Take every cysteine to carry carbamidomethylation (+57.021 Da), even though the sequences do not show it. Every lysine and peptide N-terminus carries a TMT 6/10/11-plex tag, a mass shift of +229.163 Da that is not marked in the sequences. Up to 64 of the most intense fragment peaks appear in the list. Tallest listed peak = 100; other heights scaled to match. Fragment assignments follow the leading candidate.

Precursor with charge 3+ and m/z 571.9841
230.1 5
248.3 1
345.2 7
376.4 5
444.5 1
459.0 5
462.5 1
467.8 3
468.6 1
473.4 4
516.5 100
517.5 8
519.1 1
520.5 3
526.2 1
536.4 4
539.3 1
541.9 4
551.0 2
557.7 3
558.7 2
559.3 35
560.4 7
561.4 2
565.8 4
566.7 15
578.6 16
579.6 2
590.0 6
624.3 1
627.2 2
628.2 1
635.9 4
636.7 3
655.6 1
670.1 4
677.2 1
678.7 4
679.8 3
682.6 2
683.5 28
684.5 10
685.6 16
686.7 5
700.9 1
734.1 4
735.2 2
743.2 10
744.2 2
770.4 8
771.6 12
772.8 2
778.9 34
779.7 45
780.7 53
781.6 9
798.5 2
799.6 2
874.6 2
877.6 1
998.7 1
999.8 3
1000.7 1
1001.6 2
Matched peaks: 376.4 y1 +K; 536.4 y2 +C; 683.5 y3 +F; 798.5 y4 +D; 578.6 y5++ +K; 635.9 y6++ +D; 685.6 y7++ +V; 345.2 b1 +D; 559.3 b3 +VD; 459.0 b4++ +K; 516.5 b5++ +D; 590.0 b6++ +F; 670.1 b7++ +C; 560.4 b3 iso1; 684.5 y3 iso1; 799.6 y4 iso1
Leading candidate: DVDKDFCK (very strong, 99%)
Elemental formula: C67[13C]12H127N14[15N]3O22S
Calculated monoisotopic mass: 1712.9376 Da
Explained intensity: 47%
Bonds covered: 7 of 7
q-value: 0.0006
Precursor neutral mass: 1712.930 Da
Stretches of unproven order: none

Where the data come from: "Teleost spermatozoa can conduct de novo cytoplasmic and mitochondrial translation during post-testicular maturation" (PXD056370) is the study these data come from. Source organism: Sparus aurata. Protease for the digest: trypsin. MS2 fragmentation method: CID. Fragment tolerance: 0.5 m/z.